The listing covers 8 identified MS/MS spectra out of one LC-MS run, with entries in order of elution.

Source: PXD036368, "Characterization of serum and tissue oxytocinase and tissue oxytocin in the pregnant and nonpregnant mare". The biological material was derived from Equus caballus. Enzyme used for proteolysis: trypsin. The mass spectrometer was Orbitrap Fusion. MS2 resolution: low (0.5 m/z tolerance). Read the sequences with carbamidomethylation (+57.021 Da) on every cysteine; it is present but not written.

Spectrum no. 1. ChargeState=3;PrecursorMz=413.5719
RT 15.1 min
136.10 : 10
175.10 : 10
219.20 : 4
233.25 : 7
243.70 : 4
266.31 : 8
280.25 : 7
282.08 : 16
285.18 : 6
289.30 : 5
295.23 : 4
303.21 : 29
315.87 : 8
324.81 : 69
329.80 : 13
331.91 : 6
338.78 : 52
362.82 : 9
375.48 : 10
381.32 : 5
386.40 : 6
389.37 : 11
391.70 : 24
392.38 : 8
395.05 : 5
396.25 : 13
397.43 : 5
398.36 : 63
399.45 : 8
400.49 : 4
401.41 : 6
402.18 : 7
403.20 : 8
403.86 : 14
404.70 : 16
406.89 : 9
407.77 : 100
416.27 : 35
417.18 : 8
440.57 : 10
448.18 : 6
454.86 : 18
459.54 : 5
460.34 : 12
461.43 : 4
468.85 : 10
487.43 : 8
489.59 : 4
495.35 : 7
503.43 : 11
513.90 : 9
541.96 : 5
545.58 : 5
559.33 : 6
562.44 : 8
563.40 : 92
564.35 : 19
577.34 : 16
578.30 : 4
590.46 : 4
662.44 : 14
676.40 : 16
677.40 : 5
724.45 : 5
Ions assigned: 175.10 [y1 +R], 303.21 [y2 +Q], 416.27 [y3 +L], 563.40 [y4 +F], 282.08 [y4++], 662.44 [y5 +V], 331.91 [y5++], 396.25 [y6++ +E], 541.96 [y8++ +KY], 577.34 [b4], 289.30 [b4++], 676.40 [b5 +V], 338.78 [b5++], 398.36 [y3-H2O], 559.33 [b4-H2O], 329.80 [b5-H2O++], 468.85 [b7++ or y7-H2O++], 407.77 [p-H2O+++], 136.10 [imm(Y)], 399.45 [y3-H2O M+1], 417.18 [y3 M+1], 564.35 [y4 M+1], 578.30 [b4 M+1], 677.40 [b5 M+1]
Rank 1: RKYEVFLQR (99%)

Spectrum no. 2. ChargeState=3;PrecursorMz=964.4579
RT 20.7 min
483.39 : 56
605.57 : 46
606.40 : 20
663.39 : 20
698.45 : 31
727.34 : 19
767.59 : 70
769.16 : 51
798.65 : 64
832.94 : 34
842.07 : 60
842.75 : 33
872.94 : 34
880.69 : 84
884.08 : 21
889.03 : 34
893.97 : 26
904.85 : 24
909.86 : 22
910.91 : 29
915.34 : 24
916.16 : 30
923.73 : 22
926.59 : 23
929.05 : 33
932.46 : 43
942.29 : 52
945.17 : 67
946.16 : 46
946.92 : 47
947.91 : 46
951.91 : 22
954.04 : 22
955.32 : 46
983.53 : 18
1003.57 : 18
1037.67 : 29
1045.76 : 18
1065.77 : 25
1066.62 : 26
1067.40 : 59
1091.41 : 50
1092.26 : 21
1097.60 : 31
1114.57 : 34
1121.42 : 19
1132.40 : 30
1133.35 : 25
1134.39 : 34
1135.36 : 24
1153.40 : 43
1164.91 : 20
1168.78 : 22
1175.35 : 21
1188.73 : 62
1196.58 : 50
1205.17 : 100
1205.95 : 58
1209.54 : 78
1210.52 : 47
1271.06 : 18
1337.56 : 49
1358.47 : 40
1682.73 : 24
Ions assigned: 483.39 [y5], 698.45 [y7 +SQ], 983.53 [y10 +DVA], 1209.54 [y12 +PE], 767.59 [y16++], 880.69 [y18++ +PE], 945.17 [y19++ +E], 1153.40 [y23++], 1132.40 [b10], 1358.47 [b12 +PE], 1682.73 [b16], 842.07 [b16++], 955.32 [b18++ +PE], 1097.60 [b21++ +DVA], 1205.17 [b23++ +SQ], 832.94 [b16-H2O++], 1003.57 [b19-H2O++], 1337.56 [y14 or b26++], 1133.35 [b10 M+1], 1210.52 [y12 M+1]
Rank 1: EKAEEPM[Oxidation]ATEPEPVGAPEDVASQPPAAK (90%)

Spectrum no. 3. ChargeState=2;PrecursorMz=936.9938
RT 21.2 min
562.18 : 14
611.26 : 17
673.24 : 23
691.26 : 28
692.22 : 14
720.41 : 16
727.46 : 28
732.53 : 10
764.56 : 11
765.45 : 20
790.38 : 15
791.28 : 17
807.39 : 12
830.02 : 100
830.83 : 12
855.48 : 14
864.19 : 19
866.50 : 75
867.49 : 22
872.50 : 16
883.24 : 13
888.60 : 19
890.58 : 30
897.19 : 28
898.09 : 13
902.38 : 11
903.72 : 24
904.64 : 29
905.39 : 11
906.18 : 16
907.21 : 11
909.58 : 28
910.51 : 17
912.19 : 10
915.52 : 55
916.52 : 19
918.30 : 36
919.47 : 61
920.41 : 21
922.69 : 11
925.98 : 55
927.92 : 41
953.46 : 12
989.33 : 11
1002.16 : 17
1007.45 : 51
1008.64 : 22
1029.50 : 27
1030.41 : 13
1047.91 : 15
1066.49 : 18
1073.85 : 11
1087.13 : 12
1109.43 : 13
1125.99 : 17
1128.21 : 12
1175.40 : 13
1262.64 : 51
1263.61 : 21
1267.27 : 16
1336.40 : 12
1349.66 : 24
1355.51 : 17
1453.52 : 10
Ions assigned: 866.50 [y9], 1066.49 [y11 +EA], 1262.64 [y13 +PV], 1349.66 [y14 +S], 830.02 [y17++ +HGD], 611.26 [b6], 807.39 [b8 +PV], 1007.45 [b10 +EA], 1175.40 [b12 +PA], 918.30 [b9-H2O], 989.33 [b10-H2O], 927.92 [p-H2O++], 867.49 [y9 M+1], 1008.64 [b10 M+1], 1263.61 [y13 M+1]
Rank 1: LTHGDSPVEAPAGPLGQVK (90%)

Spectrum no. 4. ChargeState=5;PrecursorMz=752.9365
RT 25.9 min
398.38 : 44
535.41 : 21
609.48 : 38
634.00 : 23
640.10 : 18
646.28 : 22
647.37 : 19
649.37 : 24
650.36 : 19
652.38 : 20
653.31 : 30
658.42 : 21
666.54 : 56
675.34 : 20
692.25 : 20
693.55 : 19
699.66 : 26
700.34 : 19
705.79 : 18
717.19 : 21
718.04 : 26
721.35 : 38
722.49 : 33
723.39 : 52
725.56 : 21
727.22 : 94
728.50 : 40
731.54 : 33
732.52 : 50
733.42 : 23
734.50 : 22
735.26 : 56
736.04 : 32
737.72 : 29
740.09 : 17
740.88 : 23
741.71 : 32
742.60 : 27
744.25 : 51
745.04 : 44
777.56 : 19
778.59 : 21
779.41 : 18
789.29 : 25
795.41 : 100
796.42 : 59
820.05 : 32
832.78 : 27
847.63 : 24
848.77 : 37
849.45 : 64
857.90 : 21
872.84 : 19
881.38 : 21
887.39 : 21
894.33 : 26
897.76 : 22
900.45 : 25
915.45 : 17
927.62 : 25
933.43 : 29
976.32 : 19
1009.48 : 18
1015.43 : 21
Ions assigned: 535.41 [y4], 649.37 [y5 +N], 609.48 [y11++], 692.25 [b6], 789.29 [b7 +P], 634.00 [b11++], 820.05 [b21+++], 848.77 [b22+++ +S]
Rank 1: ADDKVYPGEQYTYVM[Oxidation]HASQEQSPGVEDANCVTR (90%)

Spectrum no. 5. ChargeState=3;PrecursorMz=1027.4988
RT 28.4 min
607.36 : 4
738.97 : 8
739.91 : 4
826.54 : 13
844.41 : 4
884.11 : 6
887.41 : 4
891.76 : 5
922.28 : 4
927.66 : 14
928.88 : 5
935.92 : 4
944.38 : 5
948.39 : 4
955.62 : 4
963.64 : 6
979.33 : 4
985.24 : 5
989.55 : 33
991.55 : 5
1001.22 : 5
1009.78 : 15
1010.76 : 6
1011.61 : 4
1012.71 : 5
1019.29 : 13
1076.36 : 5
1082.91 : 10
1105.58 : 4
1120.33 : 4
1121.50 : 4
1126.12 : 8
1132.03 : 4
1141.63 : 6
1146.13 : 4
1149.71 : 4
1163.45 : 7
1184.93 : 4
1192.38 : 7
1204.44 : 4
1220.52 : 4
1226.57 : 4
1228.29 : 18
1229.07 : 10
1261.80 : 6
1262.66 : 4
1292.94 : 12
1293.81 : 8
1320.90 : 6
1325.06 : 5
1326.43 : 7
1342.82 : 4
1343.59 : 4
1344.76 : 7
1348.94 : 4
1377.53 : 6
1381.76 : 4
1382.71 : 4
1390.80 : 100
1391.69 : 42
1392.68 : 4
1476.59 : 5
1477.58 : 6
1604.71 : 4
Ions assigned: 607.36 [y5], 1009.78 [y8 +ESW], 1082.91 [y18++], 1228.29 [y21++ +SGF], 1292.94 [y22++ +E], 1390.80 [y24++ +PV], 927.66 [y24+++], 989.55 [y26+++ +GK], 1377.53 [b13], 991.55 [y8-H2O], 1010.76 [y8 M+1]
Rank 1: DGKPVESGFTTEEVQPQNKESWPVTYK (90%)

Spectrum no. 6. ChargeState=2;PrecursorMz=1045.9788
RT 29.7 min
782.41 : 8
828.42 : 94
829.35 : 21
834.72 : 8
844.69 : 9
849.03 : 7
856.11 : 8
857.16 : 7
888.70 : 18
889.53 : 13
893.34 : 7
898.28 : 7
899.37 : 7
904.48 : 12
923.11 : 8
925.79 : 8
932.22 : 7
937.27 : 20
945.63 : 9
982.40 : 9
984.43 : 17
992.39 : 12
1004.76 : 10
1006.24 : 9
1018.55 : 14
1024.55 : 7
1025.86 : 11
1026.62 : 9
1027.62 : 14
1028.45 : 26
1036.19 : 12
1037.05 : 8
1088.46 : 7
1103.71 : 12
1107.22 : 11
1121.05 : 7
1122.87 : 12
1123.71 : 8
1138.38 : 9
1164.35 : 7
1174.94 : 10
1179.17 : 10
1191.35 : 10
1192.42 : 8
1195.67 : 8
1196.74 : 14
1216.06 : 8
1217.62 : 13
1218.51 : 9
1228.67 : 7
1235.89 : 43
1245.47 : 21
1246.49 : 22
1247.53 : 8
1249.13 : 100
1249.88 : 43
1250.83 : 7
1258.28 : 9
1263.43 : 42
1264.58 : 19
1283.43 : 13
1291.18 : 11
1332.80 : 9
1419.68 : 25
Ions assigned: 828.42 [y7], 984.43 [y9 +GV], 1419.68 [y14], 1164.35 [b13], 1263.43 [b14 +V], 782.41 [b9-H2O], 1245.47 [b14-H2O], 1246.49 [b14-NH3], 829.35 [y7 M+1], 1247.53 [b14-NH3 M+1], 1264.58 [b14 M+1]
Rank 1: AENNSGVGASGYGVPGPTWDR (90%)

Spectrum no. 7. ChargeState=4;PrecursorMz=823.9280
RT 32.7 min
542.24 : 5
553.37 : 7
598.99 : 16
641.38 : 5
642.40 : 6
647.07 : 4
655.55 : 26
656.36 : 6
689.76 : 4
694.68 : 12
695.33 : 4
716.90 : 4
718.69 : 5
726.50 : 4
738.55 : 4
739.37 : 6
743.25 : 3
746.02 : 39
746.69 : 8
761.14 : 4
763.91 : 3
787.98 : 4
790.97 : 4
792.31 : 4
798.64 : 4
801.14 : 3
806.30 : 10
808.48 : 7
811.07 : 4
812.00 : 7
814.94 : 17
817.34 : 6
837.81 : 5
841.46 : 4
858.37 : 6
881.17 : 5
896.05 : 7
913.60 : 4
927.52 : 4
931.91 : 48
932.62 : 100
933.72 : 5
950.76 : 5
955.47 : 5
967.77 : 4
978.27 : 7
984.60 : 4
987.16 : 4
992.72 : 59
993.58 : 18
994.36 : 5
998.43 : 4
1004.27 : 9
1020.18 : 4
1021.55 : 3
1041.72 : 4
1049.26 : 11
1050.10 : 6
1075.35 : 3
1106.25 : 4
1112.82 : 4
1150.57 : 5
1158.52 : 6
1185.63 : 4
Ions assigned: 992.72 [y20++], 1049.26 [y21++ +L], 738.55 [b6], 598.99 [b10++], 655.55 [b11++ +L], 806.30 [b22+++], 931.91 [b16-H2O++ or b16-NH3++]
Rank 1: IRHYPANACLLPICSLHGAAVTTVEGVGSTK (90%)

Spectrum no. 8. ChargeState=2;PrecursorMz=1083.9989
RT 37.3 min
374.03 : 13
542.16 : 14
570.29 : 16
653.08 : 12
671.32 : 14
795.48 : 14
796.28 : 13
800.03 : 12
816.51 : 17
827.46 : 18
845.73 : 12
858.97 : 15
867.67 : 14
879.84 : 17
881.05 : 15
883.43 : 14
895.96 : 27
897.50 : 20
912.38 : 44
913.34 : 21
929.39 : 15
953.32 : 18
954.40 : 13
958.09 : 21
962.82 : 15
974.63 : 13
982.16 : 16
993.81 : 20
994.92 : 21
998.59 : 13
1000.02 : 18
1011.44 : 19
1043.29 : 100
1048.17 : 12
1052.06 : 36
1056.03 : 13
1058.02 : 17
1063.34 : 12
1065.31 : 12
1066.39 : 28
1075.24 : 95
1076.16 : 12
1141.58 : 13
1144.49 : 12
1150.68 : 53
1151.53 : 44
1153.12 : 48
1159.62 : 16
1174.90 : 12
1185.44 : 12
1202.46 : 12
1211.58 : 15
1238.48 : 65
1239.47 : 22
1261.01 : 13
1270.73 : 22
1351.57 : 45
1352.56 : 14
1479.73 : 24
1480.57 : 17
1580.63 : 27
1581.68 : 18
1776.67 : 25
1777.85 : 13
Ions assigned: 827.46 [y7], 974.63 [y8 +M[Oxidation]], 1238.48 [y10 +YT], 1351.57 [y11 +L], 1479.73 [y12 +Q], 1580.63 [y13 +T], 1776.67 [y15 +PV], 816.51 [b7], 929.39 [b8 +L], 374.03 [b3-NH3], 570.29 [b5-NH3], 671.32 [b6-NH3], 912.38 [b8-NH3], 913.34 [b8-NH3 M+1], 1239.47 [y10 M+1], 1352.56 [y11 M+1], 1480.57 [y12 M+1], 1581.68 [y13 M+1], 1777.85 [y15 M+1]
Rank 1: QM[Oxidation]DPVTQLYTM[Oxidation]TSSLEYK (90%)